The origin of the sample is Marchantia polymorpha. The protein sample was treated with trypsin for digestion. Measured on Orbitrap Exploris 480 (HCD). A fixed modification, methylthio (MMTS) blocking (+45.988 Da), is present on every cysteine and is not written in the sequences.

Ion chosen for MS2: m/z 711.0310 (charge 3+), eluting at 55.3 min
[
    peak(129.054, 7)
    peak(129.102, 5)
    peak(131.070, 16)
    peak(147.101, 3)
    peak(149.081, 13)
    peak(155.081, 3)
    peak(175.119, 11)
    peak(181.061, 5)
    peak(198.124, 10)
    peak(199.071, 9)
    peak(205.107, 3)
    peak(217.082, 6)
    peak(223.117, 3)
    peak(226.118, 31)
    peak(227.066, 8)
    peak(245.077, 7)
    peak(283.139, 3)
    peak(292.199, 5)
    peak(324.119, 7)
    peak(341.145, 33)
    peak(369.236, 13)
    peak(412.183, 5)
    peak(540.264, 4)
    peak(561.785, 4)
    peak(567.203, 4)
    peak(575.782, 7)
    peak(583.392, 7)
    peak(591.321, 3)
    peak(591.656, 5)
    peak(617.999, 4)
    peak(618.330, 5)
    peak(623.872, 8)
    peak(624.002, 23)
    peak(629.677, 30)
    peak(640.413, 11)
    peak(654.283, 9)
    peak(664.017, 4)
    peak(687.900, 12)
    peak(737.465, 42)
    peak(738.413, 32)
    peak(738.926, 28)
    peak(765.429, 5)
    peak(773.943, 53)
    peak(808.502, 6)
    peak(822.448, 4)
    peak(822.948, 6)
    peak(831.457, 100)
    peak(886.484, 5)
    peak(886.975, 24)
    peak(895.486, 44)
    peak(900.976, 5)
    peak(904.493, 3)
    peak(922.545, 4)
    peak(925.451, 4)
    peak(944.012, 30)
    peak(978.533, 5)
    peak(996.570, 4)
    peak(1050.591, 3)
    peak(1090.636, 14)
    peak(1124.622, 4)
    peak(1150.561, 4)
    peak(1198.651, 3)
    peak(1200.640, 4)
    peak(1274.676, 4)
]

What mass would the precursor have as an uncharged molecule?
From (m/z − 1.00728) × 3 we get 2130.071 Da.

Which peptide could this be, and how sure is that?
EDPQDATQRPANAPGPVVIR
Probability: 99%

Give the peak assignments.
y16^2+ (831.457), y15^2+ (773.943), y17^2+ (895.486), y7 (737.465), internal DPQ (341.145), internal PQ (226.118), y18^2+ (944.012), y18^3+ (629.677), y17-17^2+ (886.975), y11 (1090.636), y7^2+ (369.236), y13^2+ (687.900), y1 (175.119), y6 (640.413), internal PQ-28 (198.124), y12^2+ (623.872), b2-18 (227.066), b3-18 (324.119), b2 (245.077), y5 (583.392), y16-17^2+ (822.948), y8 (808.502), a2 (217.082), y17-18^2+ (886.484), y5^2+ (292.199), y15-17^2+ (765.429), internal PQDA (412.183), b5-18 (567.203), y16-18^2+ (822.448), y9 (922.545), internal PG (155.081), internal PAN (283.139)